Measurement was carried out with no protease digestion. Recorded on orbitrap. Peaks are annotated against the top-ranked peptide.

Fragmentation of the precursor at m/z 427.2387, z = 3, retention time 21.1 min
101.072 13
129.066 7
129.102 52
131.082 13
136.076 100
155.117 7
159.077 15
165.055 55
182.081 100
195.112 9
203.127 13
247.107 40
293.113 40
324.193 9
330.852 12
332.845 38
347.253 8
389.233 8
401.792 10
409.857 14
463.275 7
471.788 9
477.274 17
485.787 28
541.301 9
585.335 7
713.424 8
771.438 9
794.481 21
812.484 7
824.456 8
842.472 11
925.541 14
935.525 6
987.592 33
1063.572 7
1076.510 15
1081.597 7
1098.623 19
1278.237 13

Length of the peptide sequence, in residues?
Its length is 11 residues.

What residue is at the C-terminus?
Tyrosine, written Y.

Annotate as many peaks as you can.
y1 +Y at 182.08, b5 at 585.34, b6 +K at 713.42, b9^2 +VSA at 485.79, b10 +Q at 1098.62, y2-17 at 293.11, b7-18 at 794.48, b9-17^2 at 477.27, b10-17 at 1081.60, b10-17^2 at 541.30, SA-28 internal at 131.08, SA internal at 159.08, imm. Q at 101.07, imm. Y at 136.08

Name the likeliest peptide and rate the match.
#1 KAKQEKVSAQY: 0.99

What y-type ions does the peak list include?
y1.